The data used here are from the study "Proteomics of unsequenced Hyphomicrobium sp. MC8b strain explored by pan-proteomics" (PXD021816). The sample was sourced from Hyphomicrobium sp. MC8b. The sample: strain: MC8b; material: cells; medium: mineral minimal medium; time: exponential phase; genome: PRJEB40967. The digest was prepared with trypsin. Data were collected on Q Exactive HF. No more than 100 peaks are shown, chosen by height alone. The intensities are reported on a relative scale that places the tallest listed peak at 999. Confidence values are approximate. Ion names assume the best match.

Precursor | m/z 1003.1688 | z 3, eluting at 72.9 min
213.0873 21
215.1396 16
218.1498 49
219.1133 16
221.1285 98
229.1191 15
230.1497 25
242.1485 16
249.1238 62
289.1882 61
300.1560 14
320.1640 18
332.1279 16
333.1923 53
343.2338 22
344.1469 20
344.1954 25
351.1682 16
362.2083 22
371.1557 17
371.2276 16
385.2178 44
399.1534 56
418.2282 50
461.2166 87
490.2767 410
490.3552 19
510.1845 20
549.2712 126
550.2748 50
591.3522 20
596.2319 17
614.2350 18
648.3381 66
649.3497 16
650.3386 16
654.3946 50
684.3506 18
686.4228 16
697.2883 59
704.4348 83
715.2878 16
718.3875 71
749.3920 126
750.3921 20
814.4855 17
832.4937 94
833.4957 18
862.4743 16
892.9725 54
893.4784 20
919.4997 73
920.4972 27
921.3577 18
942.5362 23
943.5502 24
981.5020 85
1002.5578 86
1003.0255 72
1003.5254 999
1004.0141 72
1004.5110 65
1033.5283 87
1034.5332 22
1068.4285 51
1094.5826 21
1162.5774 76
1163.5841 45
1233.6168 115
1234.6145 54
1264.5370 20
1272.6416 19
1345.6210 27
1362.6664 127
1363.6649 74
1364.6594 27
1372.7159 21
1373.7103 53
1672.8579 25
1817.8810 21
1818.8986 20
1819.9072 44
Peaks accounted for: 218.15 = y2+, 289.19 = y3+, 418.23 = y4+, 549.27 = y5+, 648.34 = y6+, 749.39 = y7+, 862.47 = y8+, 919.50 = y9+, 1033.53 = y10+, 1162.58 = y11+, 1233.62 = y12+, 1362.67 = y13+, 230.15 = b2+, 343.23 = b3+, 591.35 = b5+, 704.43 = b6+, 832.49 = b7+, 1345.62 = y13-NH3+, 686.42 = b6-H2O+, 814.49 = b7-H2O+, 650.34 = b12-H2O++, 213.09 = internal PD, 215.14 = internal IT, 221.13 = internal TF-CO, 229.12 = internal VE, 242.15 = internal IQ, 249.12 = internal TF, 300.16 = internal VEA, 332.13 = internal MEA, 344.20 = internal ITF-H2O, 362.21 = internal ITF, 371.23 = internal GLTV, 399.15 = internal PDGE, 550.27 = y5+ iso1, 750.39 = y7+ iso1, 833.50 = b7+ iso1, 920.50 = y9+ iso1, 1034.53 = y10+ iso1, 1163.58 = y11+ iso1, 1234.61 = y12+ iso1, 1363.66 = y13+ iso1, 1364.66 = y13+ iso2
Peptide call: TKITFIQPDGESQTVEAENGLTVMEAAK
Estimated probability: 0.99
Competing matches: -
Molecular formula: C129H211N33O47S
Theoretical neutral mass: 3006.4856 Da
Precursor error: -0.3 ppm
Share of listed intensity explained: 42%
Observed mass: 3006.485 Da